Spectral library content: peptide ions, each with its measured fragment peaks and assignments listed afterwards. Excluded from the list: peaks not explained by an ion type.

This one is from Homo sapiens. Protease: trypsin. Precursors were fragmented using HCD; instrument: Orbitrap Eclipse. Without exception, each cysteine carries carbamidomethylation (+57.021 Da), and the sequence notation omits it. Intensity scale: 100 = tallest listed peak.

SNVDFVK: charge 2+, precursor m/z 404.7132
120.081	55	imm F
129.102	58	y1-H2O
130.086	60	y1-NH3
147.113	100	y1
174.087	17	a2
185.055	34	b2-NH3
202.082	77	b2
235.108	12	internal DF-CO
246.181	46	y2
263.102	23	internal DF
284.123	13	b3-NH3
362.170	36	internal VDF
393.250	47	y3
399.149	22	b4-NH3
508.275	90	y4
607.344	87	y5
704.357	47	y6-NH3
721.390	15	y6
Est. probability: 99%